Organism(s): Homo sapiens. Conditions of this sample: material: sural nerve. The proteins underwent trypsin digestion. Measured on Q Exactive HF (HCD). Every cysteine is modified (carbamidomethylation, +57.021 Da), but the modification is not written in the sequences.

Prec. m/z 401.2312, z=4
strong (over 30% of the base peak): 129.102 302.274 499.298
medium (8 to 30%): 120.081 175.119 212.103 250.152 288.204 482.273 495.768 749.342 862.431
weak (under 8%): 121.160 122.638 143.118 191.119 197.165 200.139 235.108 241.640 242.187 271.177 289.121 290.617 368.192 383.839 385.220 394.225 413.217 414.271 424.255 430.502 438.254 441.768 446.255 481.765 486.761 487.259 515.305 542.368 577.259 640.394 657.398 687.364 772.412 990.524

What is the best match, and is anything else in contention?
- KLTAKDFADIPNLR [high]

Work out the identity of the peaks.
120.081 (immonium F), 175.119 (y1), 200.139 (int. AK), 212.103 (int. PN), 241.640 (y4-NH3^2), 242.187 (b2), 250.152 (y4^2), 271.177 (y2-NH3), 288.204 (y2), 385.220 (y3-NH3), 394.225 (b7-NH3^2), 414.271 (b4), 438.254 (b8^2), 482.273 (y4-NH3), 486.761 (b9-H2O^2), 487.259 (b9-NH3^2), 495.768 (b9^2), 499.298 (y4), 542.368 (b5), 657.398 (b6), 990.524 (b9)